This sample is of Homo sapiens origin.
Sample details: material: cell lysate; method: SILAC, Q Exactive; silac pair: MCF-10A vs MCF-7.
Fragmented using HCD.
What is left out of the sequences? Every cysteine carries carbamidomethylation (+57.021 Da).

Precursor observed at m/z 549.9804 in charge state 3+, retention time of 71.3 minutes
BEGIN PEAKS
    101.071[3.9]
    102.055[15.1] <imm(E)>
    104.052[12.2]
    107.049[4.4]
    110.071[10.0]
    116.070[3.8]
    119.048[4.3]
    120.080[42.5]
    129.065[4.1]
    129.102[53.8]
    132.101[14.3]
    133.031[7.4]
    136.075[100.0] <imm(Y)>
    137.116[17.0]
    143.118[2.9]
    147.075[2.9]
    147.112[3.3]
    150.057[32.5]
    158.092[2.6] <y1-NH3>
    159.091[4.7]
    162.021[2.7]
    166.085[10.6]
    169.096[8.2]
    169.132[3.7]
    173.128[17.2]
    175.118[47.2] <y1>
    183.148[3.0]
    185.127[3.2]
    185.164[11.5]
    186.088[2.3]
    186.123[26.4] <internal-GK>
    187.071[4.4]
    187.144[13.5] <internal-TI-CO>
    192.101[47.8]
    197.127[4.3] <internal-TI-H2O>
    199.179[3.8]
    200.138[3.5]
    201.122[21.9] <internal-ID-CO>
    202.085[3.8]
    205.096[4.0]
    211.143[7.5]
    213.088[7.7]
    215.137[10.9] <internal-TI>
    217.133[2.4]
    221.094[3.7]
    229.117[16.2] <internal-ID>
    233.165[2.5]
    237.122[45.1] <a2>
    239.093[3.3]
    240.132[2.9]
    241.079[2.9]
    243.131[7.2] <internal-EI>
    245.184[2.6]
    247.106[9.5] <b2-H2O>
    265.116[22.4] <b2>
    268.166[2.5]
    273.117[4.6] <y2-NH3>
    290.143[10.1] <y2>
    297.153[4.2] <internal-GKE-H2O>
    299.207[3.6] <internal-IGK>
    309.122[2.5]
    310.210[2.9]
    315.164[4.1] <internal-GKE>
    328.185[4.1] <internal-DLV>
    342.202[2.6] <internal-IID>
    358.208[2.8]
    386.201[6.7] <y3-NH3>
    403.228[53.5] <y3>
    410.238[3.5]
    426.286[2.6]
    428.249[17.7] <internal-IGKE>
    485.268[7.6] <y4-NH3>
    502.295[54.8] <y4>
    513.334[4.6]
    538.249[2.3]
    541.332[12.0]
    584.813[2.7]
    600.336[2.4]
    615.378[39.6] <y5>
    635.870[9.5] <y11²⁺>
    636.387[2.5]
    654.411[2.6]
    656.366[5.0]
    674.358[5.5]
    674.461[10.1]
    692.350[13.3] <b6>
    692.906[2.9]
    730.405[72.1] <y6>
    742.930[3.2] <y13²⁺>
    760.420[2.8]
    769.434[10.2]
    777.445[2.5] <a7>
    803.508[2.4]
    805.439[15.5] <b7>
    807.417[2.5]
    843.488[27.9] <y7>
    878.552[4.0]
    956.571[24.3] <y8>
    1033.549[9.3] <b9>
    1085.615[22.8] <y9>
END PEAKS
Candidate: YTIGKEIIDLVLDR
P(correct): 99%
Lower-ranked matches: -
Modifications: none
Chemical formula: C75H126N18O23
Monoisotopic mass: 1646.9243 Da
Intensity explained: 61%
Measured neutral mass: 1646.919 Da
Order taken from the database: G4-K5